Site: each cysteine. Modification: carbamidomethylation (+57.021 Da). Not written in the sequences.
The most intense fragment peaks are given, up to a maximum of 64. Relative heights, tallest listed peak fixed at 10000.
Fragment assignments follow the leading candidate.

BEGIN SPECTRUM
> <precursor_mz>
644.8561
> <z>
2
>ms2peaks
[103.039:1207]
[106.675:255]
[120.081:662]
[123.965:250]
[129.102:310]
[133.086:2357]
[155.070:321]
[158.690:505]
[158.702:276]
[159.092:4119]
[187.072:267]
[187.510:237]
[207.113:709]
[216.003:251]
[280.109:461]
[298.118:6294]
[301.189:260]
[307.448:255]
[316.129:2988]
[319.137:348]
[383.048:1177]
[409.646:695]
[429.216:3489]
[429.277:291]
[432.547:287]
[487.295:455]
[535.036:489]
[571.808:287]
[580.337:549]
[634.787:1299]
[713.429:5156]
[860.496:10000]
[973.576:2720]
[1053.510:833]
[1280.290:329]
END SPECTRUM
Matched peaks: 301.189 = y3; 429.277 = y4; 713.429 = y7; 860.496 = y8; 973.576 = y9; 487.295 = y9 2+; 580.337 = y10 2+; 316.129 = b2; 429.216 = b3; 571.808 = b10 2+; 129.102 = y1-H2O; 298.118 = b2-H2O; 120.081 = Imm-F; 159.092 = Imm-W
Shortlist:
  (ac)-SWLFGINKGPK - 99%
Mods: acetylation on the N-terminus; Formula: C62H93N15O15; Error: +0.1 ppm; Matched intensity: 75%; Backbone bonds with an ion: 7 of 10; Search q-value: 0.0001; From protein: ATPase family AAA domain-containing protein 3A (ATAD3A, Q9NVI7); Protein positions: 2-12; Taxon: Homo sapiens; Neutral mass: 1287.698 Da

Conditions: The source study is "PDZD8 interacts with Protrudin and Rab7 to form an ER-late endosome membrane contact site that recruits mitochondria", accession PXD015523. This one is from Homo sapiens. Protease for the digest: trypsin. MS used: Q Exactive Plus. Fragment peaks have been charge-reduced to 1+ wherever their charge could be determined.